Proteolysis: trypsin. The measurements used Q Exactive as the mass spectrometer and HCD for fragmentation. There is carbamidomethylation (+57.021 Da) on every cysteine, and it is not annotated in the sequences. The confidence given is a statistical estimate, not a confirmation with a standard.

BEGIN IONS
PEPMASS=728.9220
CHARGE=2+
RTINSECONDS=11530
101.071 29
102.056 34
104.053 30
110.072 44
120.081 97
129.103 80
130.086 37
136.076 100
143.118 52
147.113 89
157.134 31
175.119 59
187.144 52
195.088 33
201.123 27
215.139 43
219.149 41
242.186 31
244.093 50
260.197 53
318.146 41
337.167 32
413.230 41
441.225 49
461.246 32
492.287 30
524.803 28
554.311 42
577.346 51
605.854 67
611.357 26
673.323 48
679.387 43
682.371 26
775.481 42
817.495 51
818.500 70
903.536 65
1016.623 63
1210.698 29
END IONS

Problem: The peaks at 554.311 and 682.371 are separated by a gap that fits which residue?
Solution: Spacing 128.060 -> glutamine (Q), residue mass 128.059.

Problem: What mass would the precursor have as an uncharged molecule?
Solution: 1455.829 Da, calculated as (m/z − 1.00728) × 2.

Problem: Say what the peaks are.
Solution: y(1) +K at 147.113; y(2) +I at 260.197; y(4) +TM at 492.287; y(7) +GLL at 775.481; y(8) +Q at 903.536; y(9) +L at 1016.623; y(10)^2 +H at 577.346; y(11) +G at 1210.698; y(11)^2 at 605.854; y(12)^2 +F at 679.387; b(4) at 441.225; b(5) +L at 554.311; b(6) +Q at 682.371; y(1)-H2O at 129.103; y(1)-NH3 at 130.086; y(2)-H2O at 242.186; b(10)-H2O^2 at 524.803; a(2) at 219.149; a(4) at 413.230; int(LT-CO) at 187.144; int(GH) at 195.088; int(LT) at 215.139; Imm-Q at 101.071; Imm-M at 104.053; Imm-H at 110.072; Imm-F at 120.081

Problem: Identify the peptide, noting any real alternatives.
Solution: VFGHLQGLLTMIK
Assignment confidence: 99%

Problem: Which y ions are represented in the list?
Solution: y1, y2, y4, y7, y8, y9, y10, y11 and y12.